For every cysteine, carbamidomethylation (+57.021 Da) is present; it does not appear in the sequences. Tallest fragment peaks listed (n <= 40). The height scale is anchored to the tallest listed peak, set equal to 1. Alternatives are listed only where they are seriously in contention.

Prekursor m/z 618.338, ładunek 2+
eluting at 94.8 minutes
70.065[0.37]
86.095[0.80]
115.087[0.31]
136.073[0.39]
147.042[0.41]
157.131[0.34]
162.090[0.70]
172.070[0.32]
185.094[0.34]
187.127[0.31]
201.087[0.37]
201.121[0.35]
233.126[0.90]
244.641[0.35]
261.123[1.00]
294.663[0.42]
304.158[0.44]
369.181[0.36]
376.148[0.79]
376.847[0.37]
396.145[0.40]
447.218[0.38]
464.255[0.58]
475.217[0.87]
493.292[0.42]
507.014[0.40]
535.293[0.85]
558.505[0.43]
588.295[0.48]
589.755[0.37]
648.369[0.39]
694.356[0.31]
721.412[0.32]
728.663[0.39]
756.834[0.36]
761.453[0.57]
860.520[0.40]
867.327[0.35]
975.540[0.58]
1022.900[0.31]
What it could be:
#1 (+26)-YADVILASMVK - 0.85
Modifications: an acetaldehyde adduct on the N-terminus; Neutral mass: 1234.661 Da; Residues the ladder does not order: Y1-A2, S8-K11
Assignments:
70.065[0.37] <none>
86.095[0.80] <Imm-L/I>
115.087[0.31] <none>
136.073[0.39] <Imm-Y>
147.042[0.41] <none>
157.131[0.34] <none>
162.090[0.70] <a1>
172.070[0.32] <none>
185.094[0.34] <none>
187.127[0.31] <none>
201.087[0.37] <none>
201.121[0.35] <none>
233.126[0.90] <a2>
244.641[0.35] <none>
261.123[1.00] <b2>
294.663[0.42] <none>
304.158[0.44] <none>
369.181[0.36] <none>
376.148[0.79] <b3>
376.847[0.37] <none>
396.145[0.40] <none>
447.218[0.38] <y4-NH3>
464.255[0.58] <y4>
475.217[0.87] <b4>
493.292[0.42] <none>
507.014[0.40] <none>
535.293[0.85] <y5>
558.505[0.43] <none>
588.295[0.48] <b5>
589.755[0.37] <none>
648.369[0.39] <y6>
694.356[0.31] <none>
721.412[0.32] <none>
728.663[0.39] <none>
756.834[0.36] <none>
761.453[0.57] <y7>
860.520[0.40] <y8>
867.327[0.35] <none>
975.540[0.58] <y9>
1022.900[0.31] <none>

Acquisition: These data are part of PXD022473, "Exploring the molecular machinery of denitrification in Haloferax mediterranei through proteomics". The origin of the sample is Haloferax mediterranei ATCC 33500. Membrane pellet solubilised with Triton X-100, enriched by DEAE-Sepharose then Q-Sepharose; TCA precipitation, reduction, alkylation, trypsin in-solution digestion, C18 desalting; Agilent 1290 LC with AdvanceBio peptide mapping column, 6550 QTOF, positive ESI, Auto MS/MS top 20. Sample conditions: strain: R-4 (ATCC 33500); material: membrane fraction (detergent micelles); genotype: wild type; treatment: anaerobic with 50 mM nitrate (denitrifying); time: 6 days anaerobic incubation; medium: 20% salt water with 0.5% yeast extract; extract: Triton X-100 solubilised membrane proteins; method: reversed-phase peptide LC, positive ESI QTOF, Auto MS/MS. Protease for the digest: trypsin. Fragmented using CID.